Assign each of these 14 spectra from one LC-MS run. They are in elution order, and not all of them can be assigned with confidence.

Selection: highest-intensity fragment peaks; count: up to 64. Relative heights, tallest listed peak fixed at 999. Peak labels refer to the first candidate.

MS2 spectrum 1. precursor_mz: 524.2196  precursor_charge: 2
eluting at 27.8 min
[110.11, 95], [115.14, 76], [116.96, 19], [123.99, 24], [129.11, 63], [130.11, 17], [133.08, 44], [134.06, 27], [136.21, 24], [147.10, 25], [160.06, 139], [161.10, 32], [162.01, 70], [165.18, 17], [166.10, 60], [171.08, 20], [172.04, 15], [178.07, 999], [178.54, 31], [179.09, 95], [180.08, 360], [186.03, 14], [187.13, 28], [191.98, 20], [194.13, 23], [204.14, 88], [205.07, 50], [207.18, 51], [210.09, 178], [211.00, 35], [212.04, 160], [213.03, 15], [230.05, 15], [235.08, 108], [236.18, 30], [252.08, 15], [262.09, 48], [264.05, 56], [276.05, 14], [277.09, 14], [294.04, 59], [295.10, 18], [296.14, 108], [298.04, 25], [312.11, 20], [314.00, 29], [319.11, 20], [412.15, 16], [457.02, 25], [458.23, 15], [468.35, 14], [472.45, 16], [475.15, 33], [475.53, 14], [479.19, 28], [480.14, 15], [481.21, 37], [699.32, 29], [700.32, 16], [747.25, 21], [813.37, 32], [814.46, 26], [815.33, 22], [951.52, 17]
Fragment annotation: {"y1": 147.10, "y2": 204.14, "y3": 319.11, "y4": 479.19, "y6": 699.32, "y7": 813.37, "b2": 235.08, "y1-18": 129.11, "y2-17": 187.13, "a2": 207.18, "Imm-H": 110.11, "Imm-Y": 136.21, "y6 13C": 700.32}
Rank 1: PHNGYC[Carbamidomethyl]DGK
Confidence: 0.90
PTMs: carbamidomethylation on C6; Molecular formula: C43H62N14O15S; Explained intensity: 16%; Bond coverage: 6 of 8

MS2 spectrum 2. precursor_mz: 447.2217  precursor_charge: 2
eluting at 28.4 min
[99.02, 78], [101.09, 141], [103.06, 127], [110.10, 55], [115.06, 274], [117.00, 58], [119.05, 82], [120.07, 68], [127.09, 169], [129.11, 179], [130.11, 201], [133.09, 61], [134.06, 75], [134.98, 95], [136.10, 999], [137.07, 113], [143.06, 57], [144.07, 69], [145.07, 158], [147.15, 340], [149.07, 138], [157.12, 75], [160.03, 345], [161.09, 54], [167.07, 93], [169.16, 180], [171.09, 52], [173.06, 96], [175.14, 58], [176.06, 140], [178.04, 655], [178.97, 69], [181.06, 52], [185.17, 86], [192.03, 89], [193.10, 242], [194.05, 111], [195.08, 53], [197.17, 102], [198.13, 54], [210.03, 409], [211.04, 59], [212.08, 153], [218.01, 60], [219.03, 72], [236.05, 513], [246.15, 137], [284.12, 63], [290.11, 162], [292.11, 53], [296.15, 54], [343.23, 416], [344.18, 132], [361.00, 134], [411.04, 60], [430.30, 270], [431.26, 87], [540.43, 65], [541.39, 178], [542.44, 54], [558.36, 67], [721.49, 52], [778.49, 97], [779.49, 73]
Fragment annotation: {"y1": 147.15, "y2": 246.15, "y3": 343.23, "y4": 430.30, "y5": 558.36, "y6": 721.49, "y7": 778.49, "b2": 173.06, "y1-18": 129.11, "y1-17": 130.11, "y5-18": 540.43, "y5-17": 541.39, "a2": 145.07, "Imm-Y": 136.10, "y4 13C": 431.26, "y5-17 13C": 542.44}
Rank 1: N[Deamidated]GYQSPVK
Confidence: 0.99
PTMs: deamidation on N1; Molecular formula: C39H60N10O14; Explained intensity: 36%; Bond coverage: 7 of 7

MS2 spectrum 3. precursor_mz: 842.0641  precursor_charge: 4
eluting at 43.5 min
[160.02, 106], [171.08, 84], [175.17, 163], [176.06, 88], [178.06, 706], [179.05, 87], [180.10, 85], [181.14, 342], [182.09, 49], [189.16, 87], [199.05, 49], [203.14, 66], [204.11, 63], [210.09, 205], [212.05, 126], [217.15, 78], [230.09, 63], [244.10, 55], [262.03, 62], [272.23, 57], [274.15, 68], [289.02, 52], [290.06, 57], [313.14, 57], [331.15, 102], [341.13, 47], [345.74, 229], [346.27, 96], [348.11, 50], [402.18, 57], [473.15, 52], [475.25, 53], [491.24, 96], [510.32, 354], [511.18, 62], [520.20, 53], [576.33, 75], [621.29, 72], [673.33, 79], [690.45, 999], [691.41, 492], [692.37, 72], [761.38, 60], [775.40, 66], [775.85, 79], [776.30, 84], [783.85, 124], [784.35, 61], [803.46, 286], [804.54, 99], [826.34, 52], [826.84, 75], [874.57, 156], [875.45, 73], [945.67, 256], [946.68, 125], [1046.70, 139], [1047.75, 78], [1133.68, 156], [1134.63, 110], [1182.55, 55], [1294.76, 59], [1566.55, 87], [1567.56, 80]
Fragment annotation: {"y1": 175.17, "y2": 290.06, "y4": 510.32, "y10(2+)": 576.33, "b2": 217.15, "b3": 331.15, "b4": 491.24, "b13": 1566.55, "b13(2+)": 783.85, "y2-18": 272.23, "y10-18": 1133.68, "b2-18": 199.05, "b3-18": 313.14, "b4-18": 473.15, "a2": 189.16, "y4 13C": 511.18, "y10-18 13C": 1134.63, "b13 13C": 1567.56}
Rank 1: TDNC[Carbamidomethyl]ESC[Carbamidomethyl]HC[Carbamidomethyl]DDDGIQC[Carbamidomethyl]C[Carbamidomethyl]STAAIPM[Carbamidomethyl]GYDR
Confidence: 0.25
Other contenders: TDNC[Carbamidomethyl]ESC[Carbamidomethyl]H[Carbamidomethyl]C[Carbamidomethyl]DDDGIQC[Carbamidomethyl]C[Carbamidomethyl]STAAIPMGYDR 0.05; none of these 0.70
Too few site-determining ions to place the modification firmly.

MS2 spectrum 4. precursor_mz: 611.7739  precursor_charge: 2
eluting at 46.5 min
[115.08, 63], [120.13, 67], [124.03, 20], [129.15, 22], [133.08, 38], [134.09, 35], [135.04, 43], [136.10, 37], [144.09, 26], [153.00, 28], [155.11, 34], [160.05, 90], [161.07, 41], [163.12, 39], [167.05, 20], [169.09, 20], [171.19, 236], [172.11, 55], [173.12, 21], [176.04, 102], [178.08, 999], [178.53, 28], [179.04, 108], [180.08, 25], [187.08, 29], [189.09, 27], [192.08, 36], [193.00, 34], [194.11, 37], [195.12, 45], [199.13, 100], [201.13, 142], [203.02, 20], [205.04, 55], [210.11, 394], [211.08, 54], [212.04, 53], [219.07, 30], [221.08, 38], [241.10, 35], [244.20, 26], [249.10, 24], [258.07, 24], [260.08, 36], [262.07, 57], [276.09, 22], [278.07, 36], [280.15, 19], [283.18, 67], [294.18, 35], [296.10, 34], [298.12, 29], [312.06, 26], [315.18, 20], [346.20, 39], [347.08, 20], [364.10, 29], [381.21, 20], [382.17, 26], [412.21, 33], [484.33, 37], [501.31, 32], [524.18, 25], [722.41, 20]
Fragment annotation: {"y2": 219.07, "y5": 501.31, "b2": 199.13, "b3": 346.20, "b6": 722.41, "y2-18": 201.13, "a2": 171.19, "Imm-F": 120.13}
Rank 1: VVFTDC[Carbamidomethyl]PGQEA
Confidence: 0.60
Other contenders: none of these 0.40

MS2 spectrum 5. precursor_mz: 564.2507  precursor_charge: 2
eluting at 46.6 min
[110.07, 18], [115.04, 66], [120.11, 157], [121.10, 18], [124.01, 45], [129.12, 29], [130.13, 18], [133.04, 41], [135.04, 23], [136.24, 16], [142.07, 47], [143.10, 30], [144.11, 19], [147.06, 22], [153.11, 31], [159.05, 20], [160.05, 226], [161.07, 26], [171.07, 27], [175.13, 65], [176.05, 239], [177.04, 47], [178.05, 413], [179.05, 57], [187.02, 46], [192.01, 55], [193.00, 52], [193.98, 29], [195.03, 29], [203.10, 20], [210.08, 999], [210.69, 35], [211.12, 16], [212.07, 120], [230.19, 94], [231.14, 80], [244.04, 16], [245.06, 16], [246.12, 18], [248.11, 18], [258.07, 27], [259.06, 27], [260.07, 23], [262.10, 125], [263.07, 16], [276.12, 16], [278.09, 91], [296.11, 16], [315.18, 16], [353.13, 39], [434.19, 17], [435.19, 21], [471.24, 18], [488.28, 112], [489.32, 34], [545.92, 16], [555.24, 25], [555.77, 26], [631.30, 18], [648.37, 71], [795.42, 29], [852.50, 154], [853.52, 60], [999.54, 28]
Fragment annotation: {"y1": 175.13, "y4": 488.28, "y5": 648.37, "y6": 795.42, "y7": 852.50, "y8": 999.54, "b2-18": 258.07, "b2-17": 259.06, "Imm-F": 120.11, "y4 13C": 489.32, "y7 13C": 853.52}
Rank 1: QFGFC[Carbamidomethyl]PSER
Confidence: 0.90
PTMs: carbamidomethylation on C5; Molecular formula: C49H70N14O15S; Explained intensity: 17%; Bond coverage: 6 of 8

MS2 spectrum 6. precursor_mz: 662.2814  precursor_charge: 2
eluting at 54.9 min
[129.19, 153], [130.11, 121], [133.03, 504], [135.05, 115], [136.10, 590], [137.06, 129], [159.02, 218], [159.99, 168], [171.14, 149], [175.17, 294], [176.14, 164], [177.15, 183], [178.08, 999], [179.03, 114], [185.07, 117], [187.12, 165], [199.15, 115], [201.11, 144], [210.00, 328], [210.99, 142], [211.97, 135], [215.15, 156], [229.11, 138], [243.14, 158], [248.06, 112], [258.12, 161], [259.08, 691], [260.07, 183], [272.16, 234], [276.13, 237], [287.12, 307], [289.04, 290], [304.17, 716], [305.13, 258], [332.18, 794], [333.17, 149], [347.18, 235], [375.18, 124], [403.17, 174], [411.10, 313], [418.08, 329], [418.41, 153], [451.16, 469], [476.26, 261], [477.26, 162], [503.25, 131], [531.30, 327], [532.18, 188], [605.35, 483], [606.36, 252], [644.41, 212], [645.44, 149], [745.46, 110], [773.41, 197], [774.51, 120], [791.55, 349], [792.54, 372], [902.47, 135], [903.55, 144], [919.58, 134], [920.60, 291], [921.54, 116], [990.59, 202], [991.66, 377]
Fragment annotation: {"y2": 177.15, "b2": 289.04, "b3": 418.08, "b4": 531.30, "b5": 644.41, "b6": 773.41, "y2-18": 159.02, "b2-17": 272.16, "a1": 133.03, "a4": 503.25, "b6 13C": 774.51}
Rank 1: C[Carbamidomethyl]QEILEVDC[Carbamidomethyl]SA
Confidence: 0.70
Other contenders: none of these 0.30

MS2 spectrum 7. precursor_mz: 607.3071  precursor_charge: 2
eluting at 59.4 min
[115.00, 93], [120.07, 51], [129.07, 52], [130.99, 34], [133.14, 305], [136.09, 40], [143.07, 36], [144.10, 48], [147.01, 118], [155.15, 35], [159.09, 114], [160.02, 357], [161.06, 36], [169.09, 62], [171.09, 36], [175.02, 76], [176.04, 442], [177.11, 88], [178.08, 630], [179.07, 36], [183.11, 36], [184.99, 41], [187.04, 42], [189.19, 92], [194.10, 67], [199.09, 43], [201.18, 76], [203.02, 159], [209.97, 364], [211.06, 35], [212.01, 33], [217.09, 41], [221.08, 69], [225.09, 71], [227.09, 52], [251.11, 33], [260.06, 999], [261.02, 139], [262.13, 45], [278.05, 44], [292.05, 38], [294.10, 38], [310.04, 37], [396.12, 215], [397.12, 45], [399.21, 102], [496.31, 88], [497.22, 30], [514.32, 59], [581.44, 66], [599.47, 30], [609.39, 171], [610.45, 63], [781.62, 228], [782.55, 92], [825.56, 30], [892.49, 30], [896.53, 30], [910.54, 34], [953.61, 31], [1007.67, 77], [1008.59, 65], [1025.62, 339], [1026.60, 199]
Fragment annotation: {"y2": 189.19, "b4": 514.32, "b8": 910.54, "b9": 1025.62, "y2-18": 171.09, "b2-18": 227.09, "b4-18": 496.31, "b5-18": 609.39, "b8-18": 892.49, "a2": 217.09, "b9 13C": 1026.60}
Rank 1: EDLRLPEGDLG
Confidence: 0.75
Other contenders: none of these 0.25

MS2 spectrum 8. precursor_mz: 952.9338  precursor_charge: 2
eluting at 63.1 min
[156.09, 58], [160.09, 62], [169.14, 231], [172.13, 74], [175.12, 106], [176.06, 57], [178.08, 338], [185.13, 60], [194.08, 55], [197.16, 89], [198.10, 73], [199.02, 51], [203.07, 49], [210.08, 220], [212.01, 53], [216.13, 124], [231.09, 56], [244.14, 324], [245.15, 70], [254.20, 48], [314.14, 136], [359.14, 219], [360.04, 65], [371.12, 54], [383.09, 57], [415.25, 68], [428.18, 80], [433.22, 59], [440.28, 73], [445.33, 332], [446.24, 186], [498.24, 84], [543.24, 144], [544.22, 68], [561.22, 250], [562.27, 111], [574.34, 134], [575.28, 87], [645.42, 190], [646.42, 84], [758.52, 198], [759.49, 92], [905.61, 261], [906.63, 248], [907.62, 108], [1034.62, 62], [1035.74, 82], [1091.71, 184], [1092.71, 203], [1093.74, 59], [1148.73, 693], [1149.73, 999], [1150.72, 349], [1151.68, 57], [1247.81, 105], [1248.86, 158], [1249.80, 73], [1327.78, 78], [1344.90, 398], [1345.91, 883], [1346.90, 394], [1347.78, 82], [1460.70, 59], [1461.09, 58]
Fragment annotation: {"y1": 175.12, "y5": 445.33, "y6": 574.34, "y7": 645.42, "y8": 758.52, "y9": 905.61, "y10": 1034.62, "y11": 1091.71, "y12": 1148.73, "y13": 1247.81, "y14": 1344.90, "b2": 244.14, "b3": 359.14, "b4": 446.24, "b5": 561.22, "b14": 1460.70, "y14-17": 1327.78, "b4-18": 428.18, "b5-18": 543.24, "a2": 216.13, "b3 13C": 360.04, "b5 13C": 562.27, "y7 13C": 646.42, "y8 13C": 759.49}
Rank 1: [Carbamidomethyl]-ADDSDPVGGEFLAEGGGVR
Confidence: 0.70
Other contenders: none of these 0.30

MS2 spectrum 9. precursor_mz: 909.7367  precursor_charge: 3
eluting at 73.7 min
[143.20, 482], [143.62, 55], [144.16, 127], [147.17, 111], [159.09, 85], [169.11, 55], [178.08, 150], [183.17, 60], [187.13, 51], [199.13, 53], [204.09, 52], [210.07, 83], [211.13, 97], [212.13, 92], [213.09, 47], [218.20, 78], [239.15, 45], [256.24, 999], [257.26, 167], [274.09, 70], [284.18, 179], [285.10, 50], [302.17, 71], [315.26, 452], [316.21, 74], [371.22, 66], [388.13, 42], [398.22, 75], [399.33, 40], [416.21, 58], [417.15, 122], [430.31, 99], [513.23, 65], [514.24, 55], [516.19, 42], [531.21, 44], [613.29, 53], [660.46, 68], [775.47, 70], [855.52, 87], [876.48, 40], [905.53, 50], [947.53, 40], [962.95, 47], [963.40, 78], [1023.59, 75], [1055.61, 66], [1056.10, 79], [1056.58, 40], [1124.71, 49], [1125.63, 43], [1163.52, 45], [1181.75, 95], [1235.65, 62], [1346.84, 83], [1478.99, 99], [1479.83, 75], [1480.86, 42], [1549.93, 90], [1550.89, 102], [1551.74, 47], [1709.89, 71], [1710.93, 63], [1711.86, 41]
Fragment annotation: {"b5(2+)": 210.07, "b14(2+)": 660.46, "a3": 218.20}
Rank 1: GSTTADAPVAC[Carbamidomethyl]SNSC[Carbamidomethyl]SPFILMEDLSP
Confidence: 0.45
Other contenders: VSQTDEEDM[Oxidation]GMTYMELSVYGRLR with an M+1 precursor 0.15; none of these 0.40
The evidence is split between these peptides.

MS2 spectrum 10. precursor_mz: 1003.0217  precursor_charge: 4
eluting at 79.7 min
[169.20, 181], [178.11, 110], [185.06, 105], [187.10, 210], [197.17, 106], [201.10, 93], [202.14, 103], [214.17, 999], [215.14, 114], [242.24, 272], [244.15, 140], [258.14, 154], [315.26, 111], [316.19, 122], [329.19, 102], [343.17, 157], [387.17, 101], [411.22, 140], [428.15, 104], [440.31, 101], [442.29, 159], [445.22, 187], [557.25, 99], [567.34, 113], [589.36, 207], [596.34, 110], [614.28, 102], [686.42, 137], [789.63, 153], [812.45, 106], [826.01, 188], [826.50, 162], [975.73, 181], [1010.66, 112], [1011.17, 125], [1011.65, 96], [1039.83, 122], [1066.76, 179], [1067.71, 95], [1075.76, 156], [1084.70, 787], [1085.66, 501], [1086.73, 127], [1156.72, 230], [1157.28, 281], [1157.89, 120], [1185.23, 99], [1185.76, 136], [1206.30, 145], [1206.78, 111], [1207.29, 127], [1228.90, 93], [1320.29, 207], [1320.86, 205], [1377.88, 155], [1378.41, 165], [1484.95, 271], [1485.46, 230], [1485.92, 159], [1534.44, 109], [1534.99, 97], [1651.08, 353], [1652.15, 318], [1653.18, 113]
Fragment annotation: {"y4": 442.29, "y5": 589.36, "y10": 1084.70, "y15": 1651.08, "y15(2+)": 826.01, "y19(2+)": 1010.66, "y21(2+)": 1156.72, "y22(2+)": 1206.30, "b2": 242.24, "b3": 329.19, "b5": 557.25, "b6": 686.42, "b24(2+)": 1228.90, "a2": 214.17, "y10 13C": 1085.66, "y15 13C": 1652.15}
Rank 1: [Carbamidomethyl]-AISNNEADAVTLDGGLVYEAGLKPNNLKPVVAEFHGTK
Confidence: 0.40
Other contenders: none of these 0.60

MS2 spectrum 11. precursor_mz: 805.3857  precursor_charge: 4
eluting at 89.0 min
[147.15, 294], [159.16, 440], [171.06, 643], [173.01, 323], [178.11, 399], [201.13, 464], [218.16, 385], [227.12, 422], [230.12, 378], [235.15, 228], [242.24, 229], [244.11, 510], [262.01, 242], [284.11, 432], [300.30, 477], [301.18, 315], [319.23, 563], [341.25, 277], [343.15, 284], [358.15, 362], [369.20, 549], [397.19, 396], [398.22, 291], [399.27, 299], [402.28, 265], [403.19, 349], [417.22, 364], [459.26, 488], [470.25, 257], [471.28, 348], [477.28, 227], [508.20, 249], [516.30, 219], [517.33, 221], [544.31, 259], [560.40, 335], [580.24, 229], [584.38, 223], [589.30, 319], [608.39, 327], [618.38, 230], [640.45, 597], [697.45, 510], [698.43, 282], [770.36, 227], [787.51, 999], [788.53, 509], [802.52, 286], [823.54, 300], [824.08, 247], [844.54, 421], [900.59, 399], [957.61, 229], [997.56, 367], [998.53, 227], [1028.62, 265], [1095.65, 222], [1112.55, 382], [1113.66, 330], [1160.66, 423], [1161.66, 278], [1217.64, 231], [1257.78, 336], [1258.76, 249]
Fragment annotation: -
Rank 1: no peptide assigned

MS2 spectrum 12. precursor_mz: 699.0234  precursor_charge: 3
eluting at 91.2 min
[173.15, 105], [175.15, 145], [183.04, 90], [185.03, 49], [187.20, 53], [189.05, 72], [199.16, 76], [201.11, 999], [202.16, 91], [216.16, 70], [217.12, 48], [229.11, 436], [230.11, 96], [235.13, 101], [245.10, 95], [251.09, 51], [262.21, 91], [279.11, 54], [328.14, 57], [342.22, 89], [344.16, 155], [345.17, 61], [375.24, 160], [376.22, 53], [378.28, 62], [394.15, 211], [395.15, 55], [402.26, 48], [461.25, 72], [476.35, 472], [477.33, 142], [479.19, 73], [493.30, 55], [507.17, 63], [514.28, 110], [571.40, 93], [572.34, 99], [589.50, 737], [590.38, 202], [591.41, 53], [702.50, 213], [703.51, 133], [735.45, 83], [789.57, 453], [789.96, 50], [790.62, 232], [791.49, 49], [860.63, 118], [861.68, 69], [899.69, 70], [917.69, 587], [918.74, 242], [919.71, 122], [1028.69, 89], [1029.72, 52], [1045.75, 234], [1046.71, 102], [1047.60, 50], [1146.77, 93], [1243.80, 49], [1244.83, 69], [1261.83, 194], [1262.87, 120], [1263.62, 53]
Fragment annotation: {"y1": 175.15, "y2": 262.21, "y3": 375.24, "y4": 476.35, "y5": 589.50, "y6": 702.50, "y7": 789.57, "y8": 860.63, "y10": 1045.75, "y11": 1146.77, "y12": 1261.83, "b2": 229.11, "b3": 342.22, "b5": 572.34, "b6": 735.45, "y5-18": 571.40, "y9-18": 899.69, "y10-17": 1028.69, "y12-18": 1243.80, "a2": 201.11, "y9 or b17(2+)": 917.69, "y3 13C": 376.22, "y4 13C": 477.33, "y5 13C": 590.38, "y8 13C": 861.68, "y10-17 13C": 1029.72, "y10 13C": 1046.71, "y12 13C": 1262.87}
Rank 1: DLLDDYVN[Deamidated]TQGASLLTLSR
Confidence: 0.85
Other contenders: DLLDDYVNTQ[Deamidated]GASLLTLSR 0.10
Too few site-determining ions to place the modification firmly.
PTMs: deamidation on N8; Molecular formula: C90H147N23O34; Explained intensity: 67%; Bond coverage: 15 of 18

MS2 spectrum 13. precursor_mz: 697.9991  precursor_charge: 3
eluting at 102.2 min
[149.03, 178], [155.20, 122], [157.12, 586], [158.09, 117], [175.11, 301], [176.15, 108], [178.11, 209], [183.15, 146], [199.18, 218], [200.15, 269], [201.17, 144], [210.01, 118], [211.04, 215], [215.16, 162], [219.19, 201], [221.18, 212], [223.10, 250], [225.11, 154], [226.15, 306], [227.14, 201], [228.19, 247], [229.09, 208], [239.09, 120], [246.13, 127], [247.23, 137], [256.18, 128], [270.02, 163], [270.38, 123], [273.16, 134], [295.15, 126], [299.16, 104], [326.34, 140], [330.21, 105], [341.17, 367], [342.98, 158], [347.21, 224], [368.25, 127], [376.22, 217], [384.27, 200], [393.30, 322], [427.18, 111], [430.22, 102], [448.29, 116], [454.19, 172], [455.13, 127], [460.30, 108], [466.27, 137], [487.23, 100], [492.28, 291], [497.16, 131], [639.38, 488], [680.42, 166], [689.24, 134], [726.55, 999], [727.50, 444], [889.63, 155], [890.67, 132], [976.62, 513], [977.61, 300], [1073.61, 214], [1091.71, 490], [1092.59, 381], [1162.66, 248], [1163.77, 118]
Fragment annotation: -
Rank 1: not identified

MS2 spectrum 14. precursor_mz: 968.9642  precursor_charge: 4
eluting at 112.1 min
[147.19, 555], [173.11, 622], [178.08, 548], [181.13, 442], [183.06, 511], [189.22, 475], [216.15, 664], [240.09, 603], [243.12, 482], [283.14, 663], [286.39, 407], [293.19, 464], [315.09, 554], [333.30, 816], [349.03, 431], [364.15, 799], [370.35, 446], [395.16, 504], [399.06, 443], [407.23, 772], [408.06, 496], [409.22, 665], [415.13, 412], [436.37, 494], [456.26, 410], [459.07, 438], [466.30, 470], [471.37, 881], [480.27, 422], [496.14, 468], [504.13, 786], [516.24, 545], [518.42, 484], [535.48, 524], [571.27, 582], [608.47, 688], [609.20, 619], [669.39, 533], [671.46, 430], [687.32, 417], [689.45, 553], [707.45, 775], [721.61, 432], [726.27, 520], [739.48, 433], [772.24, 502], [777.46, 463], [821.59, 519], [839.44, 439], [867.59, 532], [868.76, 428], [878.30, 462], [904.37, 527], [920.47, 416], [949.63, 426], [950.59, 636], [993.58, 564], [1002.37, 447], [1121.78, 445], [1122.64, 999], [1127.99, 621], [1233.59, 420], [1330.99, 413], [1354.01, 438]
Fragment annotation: {"y1": 147.19, "y3": 407.23, "y6": 777.46, "b2": 173.11, "b6": 608.47, "b7": 707.45, "b8": 821.59, "b10": 993.58}
Rank 1: ATPPQIVNGDQYC[Carbamidomethyl]GDYELFVEAVE[Carbamidomethyl]QNTLQEFLK
Confidence: 0.10
Other contenders: ATPPQIVNGDQYC[Carbamidomethyl]GDYELFVE[Carbamidomethyl]AVEQNTLQEFLK 0.10; ATPPQIVNGDQYC[Carbamidomethyl]GDYE[Carbamidomethyl]LFVEAVEQNTLQEFLK 0.10; ATPPQIVNGDQYC[Carbamidomethyl]GD[Carbamidomethyl]YELFVEAVEQNTLQEFLK 0.05; none of these 0.65
Too few site-determining ions to place the modification firmly.

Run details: The peptides result from digestion with trypsin. MS2 fragmentation method: HCD. Fragments were measured at unit resolution, so match them within 0.5 m/z.